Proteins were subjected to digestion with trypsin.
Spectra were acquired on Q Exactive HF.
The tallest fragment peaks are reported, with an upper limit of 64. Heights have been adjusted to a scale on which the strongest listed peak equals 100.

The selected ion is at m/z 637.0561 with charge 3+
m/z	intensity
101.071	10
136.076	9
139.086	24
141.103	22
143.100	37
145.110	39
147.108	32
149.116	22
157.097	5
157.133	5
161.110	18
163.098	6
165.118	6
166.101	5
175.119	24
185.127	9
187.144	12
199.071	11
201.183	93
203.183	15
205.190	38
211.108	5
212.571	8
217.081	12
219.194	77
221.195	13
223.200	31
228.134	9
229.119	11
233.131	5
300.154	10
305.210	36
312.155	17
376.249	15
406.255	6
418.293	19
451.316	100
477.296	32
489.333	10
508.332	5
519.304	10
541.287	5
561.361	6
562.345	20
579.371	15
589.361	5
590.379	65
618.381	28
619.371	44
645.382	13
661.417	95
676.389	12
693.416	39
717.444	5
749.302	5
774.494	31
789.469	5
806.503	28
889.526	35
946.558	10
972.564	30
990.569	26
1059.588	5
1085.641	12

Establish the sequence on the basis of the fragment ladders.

Charge 3+ and m/z 637.0561 put the neutral mass of the precursor at 1908.146 Da.

y ions, from the C-terminus, starting at water plus a proton (19.018):
y1 451.316: +432.298 = K(+304.21)
y2 579.371: +128.055 = Q
y3 693.416: +114.045 = N
y4 806.503: +113.087 = L/I
MH+ exceeds the last y ion by 1102.65, corresponding to a gap, not read here

Beginning at a proton (1.007), read the b ions from the N-terminus:
b1 406.255: +405.248 = T with the terminal +304.21
b2 477.296: +71.041 = A
b3 590.379: +113.083 = L/I
b4 661.417: +71.038 = A
b5 774.494: +113.077 = L/I
b6 889.526: +115.032 = D
b7 990.569: +101.043 = T

From b 990.569, y 806.503 and the neutral mass: 113.09 = L/I

The spectrum matches [iTRAQ8plex]-TAIAIDTIINQK[iTRAQ8plex], whose calculated mass is 1908.151 Da. These steps cannot tell L from I.

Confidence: 0.99
Matched peaks: y1+ +K[iTRAQ8plex] (451.316), y2+ +Q (579.371), y3+ +N (693.416), y4+ +I (806.503), b1+ +[iTRAQ8plex]-T (406.255), b2+ +A (477.296), b3+ +I (590.379), b4+ +A (661.417), b5+ +I (774.494), b6+ +D (889.526), b7+ +T (990.569), y2-H2O+ (561.361), y2-NH3+ (562.345), y3-NH3+ (676.389), y4-NH3+ (789.469), b7-H2O+ (972.564), b8-H2O+ (1085.641), internal AID (300.154), Q immonium (101.071), cleaved tag (305.210)